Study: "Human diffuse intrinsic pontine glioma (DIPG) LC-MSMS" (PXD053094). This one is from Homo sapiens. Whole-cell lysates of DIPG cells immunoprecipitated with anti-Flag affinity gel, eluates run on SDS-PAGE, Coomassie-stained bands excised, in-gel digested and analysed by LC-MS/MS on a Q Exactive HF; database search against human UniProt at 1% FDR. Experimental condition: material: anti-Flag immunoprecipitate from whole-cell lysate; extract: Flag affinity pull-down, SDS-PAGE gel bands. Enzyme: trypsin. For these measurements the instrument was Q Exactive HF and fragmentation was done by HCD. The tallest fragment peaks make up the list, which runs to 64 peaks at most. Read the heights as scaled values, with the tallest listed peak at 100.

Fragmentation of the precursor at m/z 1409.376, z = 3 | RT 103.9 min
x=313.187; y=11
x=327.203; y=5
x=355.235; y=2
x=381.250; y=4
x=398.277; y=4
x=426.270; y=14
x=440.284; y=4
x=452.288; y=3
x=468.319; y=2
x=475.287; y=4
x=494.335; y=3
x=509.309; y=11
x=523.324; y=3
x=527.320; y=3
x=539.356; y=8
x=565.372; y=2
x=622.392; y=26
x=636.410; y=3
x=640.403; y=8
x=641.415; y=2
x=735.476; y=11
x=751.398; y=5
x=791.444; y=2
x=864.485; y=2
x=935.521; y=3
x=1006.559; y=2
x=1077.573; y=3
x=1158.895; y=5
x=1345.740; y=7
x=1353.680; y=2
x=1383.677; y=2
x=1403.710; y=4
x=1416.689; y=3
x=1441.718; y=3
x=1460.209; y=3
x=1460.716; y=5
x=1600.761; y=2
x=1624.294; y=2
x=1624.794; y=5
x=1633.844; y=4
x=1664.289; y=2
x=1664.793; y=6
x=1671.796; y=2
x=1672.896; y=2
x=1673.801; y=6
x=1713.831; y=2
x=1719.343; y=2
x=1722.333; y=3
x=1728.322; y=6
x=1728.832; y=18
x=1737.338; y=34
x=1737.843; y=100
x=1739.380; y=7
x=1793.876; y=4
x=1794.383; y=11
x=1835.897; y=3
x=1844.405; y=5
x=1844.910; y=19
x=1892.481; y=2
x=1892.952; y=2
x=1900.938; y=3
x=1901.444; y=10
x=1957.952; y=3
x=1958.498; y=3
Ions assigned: 313.187 b4, 355.235 int. VAAL, 398.277 a5, 426.270 b5, 475.287 y4, 539.356 b6, 622.392 b7-H2O, 640.403 b7, 735.476 b8-H2O, 751.398 y6, 864.485 y7, 935.521 y8, 1006.559 y9, 1345.740 y12, 1403.710 precursor-NH3 3+, 1416.689 y25 2+, 1460.209 y26 2+, 1460.716 y26 2+ M+1, 1624.294 y29 2+, 1624.794 y29 2+ M+1, 1633.844 y15, 1728.322 y31-H2O 2+, 1728.832 y31-NH3 2+, 1737.338 y31 2+, 1737.843 y31 2+ M+1, 1793.876 y32 2+, 1794.383 y32 2+ M+1, 1835.897 y33-NH3 2+, 1844.405 y33 2+, 1844.910 y33 2+ M+1, 1900.938 y34 2+, 1901.444 y34 2+ M+1
Candidate: AVAALLTIPEAEKSPLMSEFQSQISSNPELAAIFESIQK + a calcium ion in place of two protons (+37.947 Da) (site open) - 40%